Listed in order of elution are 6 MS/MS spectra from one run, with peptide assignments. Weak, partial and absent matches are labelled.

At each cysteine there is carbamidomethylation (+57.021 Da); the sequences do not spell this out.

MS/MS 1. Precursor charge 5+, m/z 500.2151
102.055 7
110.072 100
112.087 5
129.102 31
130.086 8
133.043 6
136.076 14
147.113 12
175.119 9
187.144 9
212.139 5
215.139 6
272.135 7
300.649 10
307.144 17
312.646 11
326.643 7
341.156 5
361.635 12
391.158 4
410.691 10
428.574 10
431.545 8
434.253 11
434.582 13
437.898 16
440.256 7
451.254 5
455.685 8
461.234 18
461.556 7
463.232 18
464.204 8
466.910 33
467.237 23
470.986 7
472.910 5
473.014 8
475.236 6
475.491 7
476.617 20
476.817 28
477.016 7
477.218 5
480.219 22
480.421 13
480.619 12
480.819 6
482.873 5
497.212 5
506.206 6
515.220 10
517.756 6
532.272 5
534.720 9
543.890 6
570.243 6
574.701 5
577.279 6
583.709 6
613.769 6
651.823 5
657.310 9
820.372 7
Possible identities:
* RDS(+79.97)SSHEETGASHTLYGHGVCK via the M+2 peak - 0.50
* RDSSS(+79.97)HEETGASHTLYGHGVCK via the M+2 peak - 0.25
* RDSS(+79.97)SHEETGASHTLYGHGVCK via the M+2 peak - 0.20
Ions assigned for the first candidate: 102.055 = imm(E), 110.072 = imm(H), 112.087 = imm(R-NH3), 129.102 = y1-H2O, 130.086 = y1-NH3, 133.043 = imm(C(cam)), 136.076 = imm(Y), 147.113 = y1, 187.144 = int. TL-CO, 215.139 = int. TL, 272.135 = b2, 300.649 = y5 2+, 307.144 = y2, 326.643 = b6-H3PO4 2+, 341.156 = b3-H3PO4, 391.158 = b7-H3PO4 2+, 410.691 = y7 2+, 455.685 = b8-H3PO4 2+, 463.232 = y4, 467.237 = y8 2+, 480.219 = prec-H3PO4 5+, 480.421 = prec-H3PO4 5+ isotope, 480.619 = prec-H3PO4 5+ 2nd isotope, 480.819 = prec-H3PO4 5+ 3rd isotope, 506.206 = b9-H3PO4 2+, 515.220 = b5-H3PO4, 517.756 = y9 2+, 534.720 = b10-H3PO4 2+, 570.243 = b11-H3PO4 2+, 574.701 = b10-H2O 2+, 577.279 = y10-H2O 2+, 583.709 = b10 2+, 657.310 = y6, 820.372 = y7

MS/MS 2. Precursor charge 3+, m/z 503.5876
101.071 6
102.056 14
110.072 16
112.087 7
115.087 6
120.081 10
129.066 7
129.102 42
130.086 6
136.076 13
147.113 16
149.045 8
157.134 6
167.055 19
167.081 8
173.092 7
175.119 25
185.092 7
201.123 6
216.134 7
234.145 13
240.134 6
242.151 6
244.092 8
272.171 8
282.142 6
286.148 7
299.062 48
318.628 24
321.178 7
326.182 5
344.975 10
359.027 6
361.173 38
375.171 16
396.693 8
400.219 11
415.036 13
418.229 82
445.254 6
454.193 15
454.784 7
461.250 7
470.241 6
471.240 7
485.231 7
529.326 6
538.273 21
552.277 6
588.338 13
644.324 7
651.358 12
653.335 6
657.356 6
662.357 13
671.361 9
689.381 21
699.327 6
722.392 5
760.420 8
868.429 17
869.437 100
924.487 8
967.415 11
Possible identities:
* PSRT(+79.97)NLATGIPSSK - 0.55
* PS(+79.97)RTNLATGIPSSK - 0.45
Ions assigned for the first candidate: 112.087 = imm(R-NH3), 129.102 = y1-H2O, 130.086 = y1-NH3, 147.113 = y1, 167.081 = b2-H2O, 185.092 = b2, 216.134 = y2-H2O, 234.145 = y2, 318.628 = b5 2+, 321.178 = y3, 326.182 = b6-H3PO4 2+, 375.171 = b6 2+, 400.219 = y4-H2O, 418.229 = y4, 538.273 = b5-H3PO4, 588.338 = y6, 651.358 = b6-H3PO4, 657.356 = y13-H3PO4 2+, 689.381 = y7, 722.392 = b7-H3PO4, 760.420 = y8

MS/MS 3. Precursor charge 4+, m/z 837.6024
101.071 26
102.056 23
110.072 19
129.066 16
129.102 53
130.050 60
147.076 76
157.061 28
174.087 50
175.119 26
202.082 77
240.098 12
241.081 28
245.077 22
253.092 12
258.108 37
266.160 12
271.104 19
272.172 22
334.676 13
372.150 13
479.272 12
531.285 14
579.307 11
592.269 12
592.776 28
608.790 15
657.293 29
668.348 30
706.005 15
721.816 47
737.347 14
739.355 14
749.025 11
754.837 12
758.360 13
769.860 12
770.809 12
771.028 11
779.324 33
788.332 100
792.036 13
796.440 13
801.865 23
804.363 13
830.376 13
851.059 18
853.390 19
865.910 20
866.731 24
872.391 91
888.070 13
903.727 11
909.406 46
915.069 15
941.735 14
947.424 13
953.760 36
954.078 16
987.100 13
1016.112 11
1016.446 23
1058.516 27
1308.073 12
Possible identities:
* NSSTDQGSDEEGS(+79.97)LQKEQESAM(+15.99)DKHNLER via the M+2 peak - 0.35
* NSSTDQGS(+79.97)DEEGSLQKEQESAM(+15.99)DKHNLER via the M+2 peak - 0.30
* NSS(+79.97)TDQGSDEEGSLQKEQESAM(+15.99)DKHNLER via the M+2 peak - 0.20
Ions assigned for the first candidate: 101.071 = imm(Q), 102.056 = imm(E), 110.072 = imm(H), 174.087 = a2, 175.119 = y1, 202.082 = b2, 271.104 = b3-H2O, 334.676 = y5 2+, 372.150 = b4-H2O, 531.285 = y4, 608.790 = y10 2+, 668.348 = y5, 737.347 = y12 2+, 769.860 = y13-CH4SO 2+, 796.440 = y6, 801.865 = y13 2+, 865.910 = y14 2+, 1058.516 = y8, 1308.073 = y23-H3PO4 2+

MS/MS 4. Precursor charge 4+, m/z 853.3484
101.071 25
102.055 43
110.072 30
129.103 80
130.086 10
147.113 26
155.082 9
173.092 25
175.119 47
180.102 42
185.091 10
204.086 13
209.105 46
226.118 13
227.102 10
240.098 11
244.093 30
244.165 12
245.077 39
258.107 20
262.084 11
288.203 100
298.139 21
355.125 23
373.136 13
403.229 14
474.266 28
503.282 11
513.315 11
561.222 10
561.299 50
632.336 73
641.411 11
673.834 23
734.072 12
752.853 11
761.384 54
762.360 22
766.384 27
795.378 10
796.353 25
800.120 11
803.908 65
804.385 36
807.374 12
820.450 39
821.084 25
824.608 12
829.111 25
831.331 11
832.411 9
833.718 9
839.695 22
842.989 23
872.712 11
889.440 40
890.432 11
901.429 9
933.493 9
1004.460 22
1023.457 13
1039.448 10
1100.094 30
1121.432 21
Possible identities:
* TAM(+15.99)ST(+79.97)PHVAEPAENEQDEQDEN(+0.98)GAEASADLR via the M+1 peak - 0.90
Intensity explained: 47%; Order not shown by the fragments: T1-A2, M3-E10, P11-E15, Q16-E21
Ions assigned: 101.071 = imm(Q), 102.055 = imm(E), 110.072 = imm(H), 155.082 = b2-H2O, 173.092 = b2, 175.119 = y1, 240.098 = int. GAE-H2O, 244.093 = int. N(+0.98)GA, 258.107 = int. GAE, 288.203 = y2, 298.139 = int. AEP, 355.125 = int. ENE-H2O, 373.136 = int. ENE, 403.229 = y3, 474.266 = y4, 561.222 = b10 2+, 561.299 = y5, 632.336 = y6, 761.384 = y7, 831.331 = b15 2+, 832.411 = y8, 889.440 = y9, 1004.460 = y10, 1023.457 = b10-H3PO4, 1121.432 = b10

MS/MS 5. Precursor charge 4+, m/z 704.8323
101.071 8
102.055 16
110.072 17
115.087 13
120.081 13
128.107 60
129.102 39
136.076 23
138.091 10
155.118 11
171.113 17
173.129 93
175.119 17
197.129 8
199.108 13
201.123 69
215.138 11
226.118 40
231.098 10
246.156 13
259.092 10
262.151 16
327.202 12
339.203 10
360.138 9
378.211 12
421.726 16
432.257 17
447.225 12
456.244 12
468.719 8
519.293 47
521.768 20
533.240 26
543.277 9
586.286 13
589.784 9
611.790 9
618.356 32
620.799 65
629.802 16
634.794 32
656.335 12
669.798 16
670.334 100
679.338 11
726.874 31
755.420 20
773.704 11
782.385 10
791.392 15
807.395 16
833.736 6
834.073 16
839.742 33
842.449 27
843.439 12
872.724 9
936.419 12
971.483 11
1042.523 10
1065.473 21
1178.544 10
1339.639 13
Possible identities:
* VTPTKESYTEEIVS(+79.97)EAESHVSGISR via the M+1 peak - 0.98
Intensity explained: 60%; Order not shown by the fragments: V1-T2, P3-V13, G22-I23
Ions assigned: 102.055 = imm(E), 110.072 = imm(H), 136.076 = imm(Y), 171.113 = int. GI, 173.129 = a2, 175.119 = y1, 199.108 = int. TP, 201.123 = b2, 231.098 = int. TE, 259.092 = int. EE, 262.151 = y2, 327.202 = int. PTK, 360.138 = int. TEE, 378.211 = y7 2+, 421.726 = y8 2+, 432.257 = y4, 456.244 = int. PTKE, 519.293 = y5, 521.768 = y10 2+, 543.277 = int. PTKES, 586.286 = y11 2+, 618.356 = y6, 620.799 = y12-H3PO4 2+, 669.798 = y12 2+, 670.334 = y13-H3PO4 2+, 726.874 = y14-H3PO4 2+, 755.420 = y7, 791.392 = y15-H3PO4 2+, 842.449 = y8, 971.483 = y9, 1042.523 = y10

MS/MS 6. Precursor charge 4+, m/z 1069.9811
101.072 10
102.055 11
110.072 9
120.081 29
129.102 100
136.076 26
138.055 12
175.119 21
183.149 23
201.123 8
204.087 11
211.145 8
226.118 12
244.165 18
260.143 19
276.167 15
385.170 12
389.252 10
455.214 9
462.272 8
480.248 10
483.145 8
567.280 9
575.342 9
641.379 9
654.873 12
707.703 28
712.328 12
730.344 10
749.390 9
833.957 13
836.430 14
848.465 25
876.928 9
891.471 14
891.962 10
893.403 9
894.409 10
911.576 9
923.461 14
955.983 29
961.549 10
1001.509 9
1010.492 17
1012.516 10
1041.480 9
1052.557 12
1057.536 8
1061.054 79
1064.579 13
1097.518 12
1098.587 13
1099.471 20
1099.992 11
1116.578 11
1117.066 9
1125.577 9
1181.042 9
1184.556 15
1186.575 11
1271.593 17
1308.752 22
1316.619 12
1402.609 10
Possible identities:
* TVEDIMTQLQDCFM(+15.99)IRSDAILDFNTMSEIMESGYTR - 0.25
Ions assigned: 101.072 = imm(Q), 102.055 = imm(E), 120.081 = imm(F), 136.076 = imm(Y), 175.119 = y1, 201.123 = b2, 276.167 = y2, 712.328 = y6

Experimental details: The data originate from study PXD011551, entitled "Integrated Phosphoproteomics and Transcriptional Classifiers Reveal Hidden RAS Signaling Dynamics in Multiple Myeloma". The sample material stems from Homo sapiens. The protein sample was treated with trypsin for digestion. For these measurements the instrument was Q Exactive Plus and fragmentation was done by HCD.